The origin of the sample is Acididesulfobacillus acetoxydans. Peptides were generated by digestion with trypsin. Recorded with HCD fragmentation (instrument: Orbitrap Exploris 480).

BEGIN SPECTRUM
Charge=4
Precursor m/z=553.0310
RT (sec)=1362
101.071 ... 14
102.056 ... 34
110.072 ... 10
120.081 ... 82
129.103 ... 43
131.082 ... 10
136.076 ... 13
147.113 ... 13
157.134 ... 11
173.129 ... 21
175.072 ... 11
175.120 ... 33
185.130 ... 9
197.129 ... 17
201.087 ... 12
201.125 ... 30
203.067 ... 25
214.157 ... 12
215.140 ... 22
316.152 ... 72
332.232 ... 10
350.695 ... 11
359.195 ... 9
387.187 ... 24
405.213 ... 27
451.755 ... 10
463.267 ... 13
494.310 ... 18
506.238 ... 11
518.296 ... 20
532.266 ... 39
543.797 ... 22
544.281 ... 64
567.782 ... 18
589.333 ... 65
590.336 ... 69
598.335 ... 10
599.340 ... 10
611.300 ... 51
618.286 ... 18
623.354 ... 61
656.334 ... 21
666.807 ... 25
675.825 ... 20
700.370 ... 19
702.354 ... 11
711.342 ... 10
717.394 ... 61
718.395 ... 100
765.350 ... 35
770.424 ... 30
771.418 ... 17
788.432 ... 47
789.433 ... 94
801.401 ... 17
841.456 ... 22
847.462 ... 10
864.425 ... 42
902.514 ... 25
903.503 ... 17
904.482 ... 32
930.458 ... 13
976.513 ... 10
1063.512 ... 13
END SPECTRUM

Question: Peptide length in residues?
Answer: It contains 19 residues.

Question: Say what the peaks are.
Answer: 147.113 = y_1, 332.232 = y_3, 463.267 = y_4, 847.462 = y_7, 1063.512 = y_9, 532.266 = y_9^2, 567.782 = y_10^2, 611.300 = y_11^2, 675.825 = y_12^2, 711.342 = y_13^2, 656.334 = y_17^3, 788.432 = b_6, 129.103 = y_1-H2O, 702.354 = y_6-NH3, 666.807 = y_12-H2O^2, 494.310 = b_4-H2O, 623.354 = b_5-H2O, 770.424 = b_6-H2O, 771.418 = b_6-NH3, 841.456 = b_7-H2O, 102.056 = a_1, 215.140 = a_2, 101.071 = imm(Q), 120.081 = imm(F)

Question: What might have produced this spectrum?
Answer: ELLREFAESASEQQQMGKK (very high)
Likely interfering peptide: SDLAQALTER, 2+, precursor 552.29. Ions: 175.120 = y_1, 203.067 = b_2, 316.152 = b_3, 387.187 = b_4, 405.213 = y_3, 518.296 = y_4, 589.333 = y_5, 717.394 = y_6